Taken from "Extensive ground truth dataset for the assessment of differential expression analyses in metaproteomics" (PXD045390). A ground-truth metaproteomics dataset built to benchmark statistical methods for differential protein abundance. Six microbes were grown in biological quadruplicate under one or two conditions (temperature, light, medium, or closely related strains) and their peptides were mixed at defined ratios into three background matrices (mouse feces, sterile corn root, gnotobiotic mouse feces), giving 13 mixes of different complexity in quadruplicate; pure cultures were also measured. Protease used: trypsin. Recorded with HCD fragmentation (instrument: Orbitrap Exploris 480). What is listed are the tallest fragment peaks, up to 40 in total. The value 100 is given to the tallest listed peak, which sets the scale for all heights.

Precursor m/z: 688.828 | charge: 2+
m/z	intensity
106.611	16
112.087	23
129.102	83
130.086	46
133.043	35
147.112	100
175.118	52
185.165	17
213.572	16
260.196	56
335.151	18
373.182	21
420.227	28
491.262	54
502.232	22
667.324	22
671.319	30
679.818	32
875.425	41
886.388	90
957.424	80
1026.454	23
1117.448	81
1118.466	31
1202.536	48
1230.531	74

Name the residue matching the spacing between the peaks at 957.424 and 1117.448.
The distance between the peaks is 160.024, which fits the residue mass of cysteine (C) with carbamidomethylation, 160.031.

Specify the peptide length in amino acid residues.
Number of residues: 12.

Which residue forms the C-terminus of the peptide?
Lysine (K).

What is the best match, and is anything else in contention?
* SEREPSAEAC[Carbamidomethyl]LK, very strong

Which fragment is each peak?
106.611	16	?
112.087	23	Imm-R-NH3
129.102	83	y_1-H2O
130.086	46	y_1-NH3
133.043	35	Imm-C(cam)
147.112	100	y_1
175.118	52	?
185.165	17	?
213.572	16	?
260.196	56	y_2
335.151	18	?
373.182	21	b_3
420.227	28	y_3
491.262	54	y_4
502.232	22	b_4
667.324	22	?
671.319	30	?
679.818	32	parent-H2O^2
875.425	41	y_8
886.388	90	b_8
957.424	80	b_9
1026.454	23	?
1117.448	81	b_10
1118.466	31	?
1202.536	48	a_11
1230.531	74	b_11